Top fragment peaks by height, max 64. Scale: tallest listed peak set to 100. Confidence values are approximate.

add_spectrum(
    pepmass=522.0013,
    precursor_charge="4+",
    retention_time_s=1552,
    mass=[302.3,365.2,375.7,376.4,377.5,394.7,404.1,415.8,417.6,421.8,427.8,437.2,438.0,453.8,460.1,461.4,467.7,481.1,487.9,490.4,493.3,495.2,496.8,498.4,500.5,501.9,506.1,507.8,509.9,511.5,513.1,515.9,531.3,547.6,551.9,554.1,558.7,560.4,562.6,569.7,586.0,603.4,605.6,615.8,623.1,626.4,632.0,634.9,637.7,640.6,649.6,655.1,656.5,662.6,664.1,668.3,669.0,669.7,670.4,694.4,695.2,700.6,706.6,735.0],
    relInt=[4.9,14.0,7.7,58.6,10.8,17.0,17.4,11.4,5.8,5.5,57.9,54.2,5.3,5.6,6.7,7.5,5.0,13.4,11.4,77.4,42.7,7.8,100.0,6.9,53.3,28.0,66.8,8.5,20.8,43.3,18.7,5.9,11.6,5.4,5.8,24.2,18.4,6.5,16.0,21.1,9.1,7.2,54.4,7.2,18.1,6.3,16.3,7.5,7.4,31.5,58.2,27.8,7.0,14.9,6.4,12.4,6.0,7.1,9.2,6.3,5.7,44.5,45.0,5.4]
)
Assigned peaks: 623.1 y9++ | 511.5 b10+++ | 415.8 y6++ or y9+++ | 554.1 y4 or y8++
First choice: [TMT6plex]-HTEMIHNYM[Oxidation]EHLER, 35%; or [TMT6plex]-HTEM[Oxidation]IHNYMEHLER, 10%; or anything else, 55%

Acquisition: Origin (species): Homo sapiens. Recorded for this sample: run type: fraction series; material: hiPSC-derived pancreatic endocrine cells and adult pancreatic islets (mixed in TMT pool); extract: basic pH reversed-phase peptide fraction. The peptides come from proteins digested with trypsin. Instrument used: Orbitrap Fusion. Fragmentation used: CID. The fragment scans are low resolution (about ±0.5 m/z).